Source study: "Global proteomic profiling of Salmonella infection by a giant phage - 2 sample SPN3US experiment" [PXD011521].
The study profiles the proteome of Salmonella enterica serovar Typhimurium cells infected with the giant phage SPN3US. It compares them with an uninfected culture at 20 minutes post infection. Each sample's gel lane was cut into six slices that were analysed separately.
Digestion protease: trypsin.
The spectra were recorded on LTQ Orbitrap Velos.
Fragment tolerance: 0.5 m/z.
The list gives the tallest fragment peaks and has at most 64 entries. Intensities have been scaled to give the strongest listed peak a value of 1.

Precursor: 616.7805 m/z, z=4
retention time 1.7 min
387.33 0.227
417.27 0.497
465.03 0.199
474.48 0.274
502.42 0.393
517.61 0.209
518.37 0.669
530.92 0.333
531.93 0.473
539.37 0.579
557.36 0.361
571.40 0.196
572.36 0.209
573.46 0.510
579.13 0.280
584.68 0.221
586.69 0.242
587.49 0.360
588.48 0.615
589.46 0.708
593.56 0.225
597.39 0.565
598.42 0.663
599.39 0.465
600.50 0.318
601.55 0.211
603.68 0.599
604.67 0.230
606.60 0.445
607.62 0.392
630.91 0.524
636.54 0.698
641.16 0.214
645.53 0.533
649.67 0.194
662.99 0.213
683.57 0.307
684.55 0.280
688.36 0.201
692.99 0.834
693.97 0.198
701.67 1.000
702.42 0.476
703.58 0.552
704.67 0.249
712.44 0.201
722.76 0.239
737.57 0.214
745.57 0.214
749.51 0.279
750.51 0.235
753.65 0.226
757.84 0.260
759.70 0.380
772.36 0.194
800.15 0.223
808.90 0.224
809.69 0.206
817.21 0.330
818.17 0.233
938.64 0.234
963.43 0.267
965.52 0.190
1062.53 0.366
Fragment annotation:
m/z 417.27: y3
m/z 474.48: y8++
m/z 518.37: y4
m/z 539.37: b5-H2O
m/z 557.36: b5
m/z 571.40: y5-H2O
m/z 572.36: y5-NH3
m/z 588.48: b10++
m/z 589.46: y5
m/z 645.53: y11++
m/z 688.36: b6
m/z 759.70: b13++
m/z 808.90: y14++
m/z 938.64: b16++
m/z 963.43: b8
m/z 1062.53: b9
Putative peptide: ELAGWMC[Carbamidomethyl]DVLDNINDEATIER 99%
Modifications: carbamidomethylation on C7
Theoretical neutral mass: 2463.1046 Da
Precursor error: -4.8 ppm
Intensity explained: 28%
Measured neutral mass: 2463.093 Da
Stretches of unproven order: E1-W5, D11-I13, N14-E16, I19-R21